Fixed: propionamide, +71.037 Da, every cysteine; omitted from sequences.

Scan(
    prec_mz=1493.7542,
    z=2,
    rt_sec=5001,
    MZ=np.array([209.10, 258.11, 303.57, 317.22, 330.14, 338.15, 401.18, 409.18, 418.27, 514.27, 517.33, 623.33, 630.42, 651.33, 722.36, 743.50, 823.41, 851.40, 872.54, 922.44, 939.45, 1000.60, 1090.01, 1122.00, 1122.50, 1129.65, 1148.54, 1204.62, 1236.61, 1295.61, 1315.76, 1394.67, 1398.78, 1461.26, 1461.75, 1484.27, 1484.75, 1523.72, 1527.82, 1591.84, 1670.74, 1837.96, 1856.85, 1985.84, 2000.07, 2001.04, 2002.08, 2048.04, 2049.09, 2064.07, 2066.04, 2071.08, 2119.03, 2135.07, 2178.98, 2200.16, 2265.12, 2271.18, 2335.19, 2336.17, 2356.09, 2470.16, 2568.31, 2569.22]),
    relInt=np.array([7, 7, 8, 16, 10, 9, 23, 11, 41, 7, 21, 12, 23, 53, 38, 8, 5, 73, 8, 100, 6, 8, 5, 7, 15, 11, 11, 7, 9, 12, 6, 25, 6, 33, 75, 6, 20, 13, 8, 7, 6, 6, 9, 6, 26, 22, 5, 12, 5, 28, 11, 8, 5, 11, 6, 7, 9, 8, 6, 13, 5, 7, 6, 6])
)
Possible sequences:
* QFAAIHAEAPEFVEMSVEQEILVTGIK (prob. 90%)
Chemical formula: C135H212N32O42S
Explained intensity: 61%
Cleavages seen: 10 of 26
Peak annotations: 317.22 (y3); 418.27 (y4); 517.33 (y5); 630.42 (y6); 743.50 (y7); 872.54 (y8); 1000.60 (y9); 1129.65 (y10); 1315.76 (y12); 2048.04 (y18); 939.45 (b9); 1122.50 (b20^2+); 2470.16 (b22); 2569.22 (b23); 330.14 (b3-NH3); 401.18 (b4-NH3); 514.27 (b5-NH3); 651.33 (b6-NH3); 722.36 (b7-NH3); 851.40 (b8-NH3); 922.44 (b9-NH3); 1148.54 (b11-NH3); 1295.61 (b12-NH3); 1394.67 (b13-NH3); 1523.72 (b14-NH3); 1484.75 (precursor-H2O^2+); 209.10 (internal HA); 258.11 (internal EQ); 338.15 (internal HAE); 409.18 (internal HAEA)

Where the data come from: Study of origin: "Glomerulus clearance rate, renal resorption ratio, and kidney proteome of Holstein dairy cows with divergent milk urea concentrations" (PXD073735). Taxon: Bos taurus. Conditions of this sample: strain: German Holstein; material: kidney cortex and medulla; medium: total mixed ration, 15% crude protein. Protein cleavage by trypsin. Note that the instrument was Q Exactive HF.